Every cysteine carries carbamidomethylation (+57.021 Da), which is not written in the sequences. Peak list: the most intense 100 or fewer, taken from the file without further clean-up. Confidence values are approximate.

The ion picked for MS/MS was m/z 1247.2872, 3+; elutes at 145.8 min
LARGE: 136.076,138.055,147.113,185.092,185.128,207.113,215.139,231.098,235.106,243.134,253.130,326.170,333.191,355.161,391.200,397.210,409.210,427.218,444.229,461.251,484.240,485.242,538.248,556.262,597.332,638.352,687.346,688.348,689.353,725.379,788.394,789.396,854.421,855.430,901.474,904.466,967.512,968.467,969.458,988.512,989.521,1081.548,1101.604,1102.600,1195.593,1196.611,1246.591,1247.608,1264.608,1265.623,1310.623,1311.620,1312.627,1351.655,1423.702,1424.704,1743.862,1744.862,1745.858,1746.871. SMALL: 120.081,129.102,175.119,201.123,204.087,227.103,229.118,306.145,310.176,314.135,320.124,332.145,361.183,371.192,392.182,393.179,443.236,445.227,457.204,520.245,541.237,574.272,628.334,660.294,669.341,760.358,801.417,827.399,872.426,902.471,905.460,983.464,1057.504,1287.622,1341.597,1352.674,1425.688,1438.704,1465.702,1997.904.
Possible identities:
1. (+42.01)-SPVKAGVETTTPSKQSNNKYAASSYLSLTPEQWK (confidence 0.90)
Modified residues: acetylation on the N-terminus
Molecular formula: C165H259N43O56
Calculated mass: 3738.8741 Da
Error: -9.2 ppm
Fragment matches:
| m/z | ion |
|---|---|
| 129.102 | y1-H2O |
| 136.076 | imm(Y) |
| 147.113 | y1 |
| 227.103 | b2 |
| 306.145 | internal YAA |
| 314.135 | internal ETT-H2O |
| 326.170 | b3 |
| 332.145 | internal ETT |
| 333.191 | y2 |
| 355.161 | internal PEQ |
| 393.179 | internal YAAS |
| 397.210 | b8-NH3(2+) |
| 444.229 | y3-NH3 |
| 461.251 | y3 |
| 541.237 | internal PEQW |
| 669.341 | y5-H2O |
| 687.346 | y5 |
| 688.348 | y5 13C |
| 689.353 | y5 13C2 |
| 788.394 | y6 |
| 789.396 | y6 13C |
| 872.426 | y15(2+) |
| 901.474 | y7 |
| 902.471 | y7 13C |
| 988.512 | y8 |
| 989.521 | y8 13C |
| 1101.604 | y9 |
| 1102.600 | y9 13C |
| 1438.704 | y12 |
| 1743.862 | y15 |
| 1744.862 | y15 13C |
| 1745.858 | y15 13C2 |
| 1746.871 | y15 13C3 |

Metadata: Sample: Homo sapiens. Sample conditions: material: breast tumour tissue (FFPE) spiked with super-SILAC mix. The spectra were recorded with HCD fragmentation.